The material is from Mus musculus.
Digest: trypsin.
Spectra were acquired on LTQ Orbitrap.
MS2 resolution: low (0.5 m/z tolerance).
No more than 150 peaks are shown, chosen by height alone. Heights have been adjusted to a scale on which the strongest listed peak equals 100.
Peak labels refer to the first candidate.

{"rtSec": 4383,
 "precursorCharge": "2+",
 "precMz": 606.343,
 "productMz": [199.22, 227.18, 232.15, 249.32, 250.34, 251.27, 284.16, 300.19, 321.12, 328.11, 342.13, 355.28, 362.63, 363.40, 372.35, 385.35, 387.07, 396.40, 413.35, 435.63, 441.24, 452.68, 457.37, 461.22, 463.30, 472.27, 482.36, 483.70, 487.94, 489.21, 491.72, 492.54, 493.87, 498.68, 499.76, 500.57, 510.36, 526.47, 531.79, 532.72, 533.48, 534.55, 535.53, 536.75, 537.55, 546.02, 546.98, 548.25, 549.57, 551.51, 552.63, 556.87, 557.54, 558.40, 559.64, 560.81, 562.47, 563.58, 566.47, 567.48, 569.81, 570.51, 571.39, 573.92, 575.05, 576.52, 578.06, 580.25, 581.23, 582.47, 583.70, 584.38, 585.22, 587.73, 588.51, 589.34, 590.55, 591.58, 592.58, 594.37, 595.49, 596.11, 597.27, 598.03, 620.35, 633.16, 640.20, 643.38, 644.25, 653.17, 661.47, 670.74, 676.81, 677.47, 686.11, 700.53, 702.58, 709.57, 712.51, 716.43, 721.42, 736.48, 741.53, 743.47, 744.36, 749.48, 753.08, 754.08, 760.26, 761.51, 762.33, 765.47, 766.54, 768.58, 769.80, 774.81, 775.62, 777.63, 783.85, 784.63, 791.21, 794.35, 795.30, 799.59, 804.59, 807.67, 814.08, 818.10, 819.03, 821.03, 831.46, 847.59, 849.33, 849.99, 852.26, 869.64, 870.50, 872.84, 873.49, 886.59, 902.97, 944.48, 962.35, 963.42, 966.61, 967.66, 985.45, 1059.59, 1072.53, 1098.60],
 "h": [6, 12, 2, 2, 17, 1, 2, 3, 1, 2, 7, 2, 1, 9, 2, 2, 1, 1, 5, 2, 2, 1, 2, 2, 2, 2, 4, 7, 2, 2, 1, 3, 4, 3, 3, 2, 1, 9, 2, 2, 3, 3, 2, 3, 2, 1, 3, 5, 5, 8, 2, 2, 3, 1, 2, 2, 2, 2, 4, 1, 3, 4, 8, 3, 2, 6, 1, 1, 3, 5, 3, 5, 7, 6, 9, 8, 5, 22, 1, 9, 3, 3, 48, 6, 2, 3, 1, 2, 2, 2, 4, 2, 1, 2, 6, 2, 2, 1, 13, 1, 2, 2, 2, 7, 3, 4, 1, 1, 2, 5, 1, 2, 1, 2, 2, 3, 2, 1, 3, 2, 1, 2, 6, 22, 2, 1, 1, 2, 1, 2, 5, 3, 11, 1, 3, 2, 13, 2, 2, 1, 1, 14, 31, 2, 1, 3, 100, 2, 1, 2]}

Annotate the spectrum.
250.34 y2 +PK(+6) | 363.40 y3 +L | 526.47 y4 +Y | 712.51 y5 +W | 799.59 y6 +S | 870.50 y7 +A | 985.45 y8 +D | 1098.60 y9 +L | 227.18 b2 +LL | 342.13 b3 +D | 413.35 b4 +A | 849.33 b7 +SWY | 962.35 b8 +L | 232.15 y2-H2O | 482.36 b5-H2O | 831.46 b7-H2O | 944.48 b8-H2O | 199.22 a2 | 597.27 precursor-H2O 2+ | 963.42 b8 M+1

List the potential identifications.
LLDASWYLPK(+6)
Conf.: firm
Also possible: none